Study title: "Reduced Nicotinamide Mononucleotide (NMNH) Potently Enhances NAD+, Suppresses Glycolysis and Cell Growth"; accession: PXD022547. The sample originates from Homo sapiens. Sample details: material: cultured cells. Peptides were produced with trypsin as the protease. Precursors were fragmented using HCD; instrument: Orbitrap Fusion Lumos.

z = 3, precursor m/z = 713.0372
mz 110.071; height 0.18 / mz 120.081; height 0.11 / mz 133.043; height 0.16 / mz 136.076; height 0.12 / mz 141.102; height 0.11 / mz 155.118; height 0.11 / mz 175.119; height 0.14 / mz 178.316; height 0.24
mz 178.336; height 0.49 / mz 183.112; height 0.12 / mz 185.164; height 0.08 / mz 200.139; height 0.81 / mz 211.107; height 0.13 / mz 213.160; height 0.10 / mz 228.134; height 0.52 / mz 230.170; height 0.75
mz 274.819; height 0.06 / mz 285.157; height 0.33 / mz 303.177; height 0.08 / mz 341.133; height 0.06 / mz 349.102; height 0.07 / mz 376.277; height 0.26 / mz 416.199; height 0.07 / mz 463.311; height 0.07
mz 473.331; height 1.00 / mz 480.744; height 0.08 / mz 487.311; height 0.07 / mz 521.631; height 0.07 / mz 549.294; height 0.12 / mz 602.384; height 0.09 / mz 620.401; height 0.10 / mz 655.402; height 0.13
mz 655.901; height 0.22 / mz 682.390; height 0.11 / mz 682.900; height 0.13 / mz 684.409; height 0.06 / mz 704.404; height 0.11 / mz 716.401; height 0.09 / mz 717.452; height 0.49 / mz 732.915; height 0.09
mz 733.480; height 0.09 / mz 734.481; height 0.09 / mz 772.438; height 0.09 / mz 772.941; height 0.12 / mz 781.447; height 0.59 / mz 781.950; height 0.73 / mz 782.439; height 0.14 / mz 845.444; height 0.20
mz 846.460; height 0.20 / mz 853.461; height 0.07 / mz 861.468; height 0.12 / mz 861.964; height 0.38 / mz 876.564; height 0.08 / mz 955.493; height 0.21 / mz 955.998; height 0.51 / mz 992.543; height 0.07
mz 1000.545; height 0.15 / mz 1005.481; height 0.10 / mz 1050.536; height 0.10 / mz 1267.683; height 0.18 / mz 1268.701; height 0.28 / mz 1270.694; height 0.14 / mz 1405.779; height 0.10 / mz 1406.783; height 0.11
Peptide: NIGMC(cam)PTC(cam)K(tmt)EPFPK(tmt)
Reliability: very high, 99%
Chemical formula: C88[13C]8H155N21[15N]2O25S3 | Calculated mass: 2136.0936 Da | Error: -1.8 ppm | Share of listed intensity explained: 56% | Backbone bonds with an ion: 11 of 13 | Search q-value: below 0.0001 | Protein's organism: Homo sapiens | Residues whose order the peaks leave open: N1-I2, K9-E10
Annotation:
- 376.277: y1
- 473.331: y2
- 620.401: y3
- 717.452: y4
- 602.384: y6^2
- 682.390: y7^2
- 732.915: y8^2
- 781.447: y9^2
- 861.468: y10^2
- 955.493: y12^2
- 228.134: b2
- 285.157: b3
- 416.199: b4
- 772.438: y9-H2O^2
- 772.941: y9-NH3^2
- 211.107: b2-NH3
- 200.139: a2
- 349.102: internal GMC(cam)
- 487.311: internal K(tmt)E
- 716.401: internal PTC(cam)K(tmt)
- 845.444: internal PTC(cam)K(tmt)E
- 120.081: Imm-F
- 133.043: Imm-C(cam)
- 230.170: cleaved tag
- 781.950: y9^2 isotope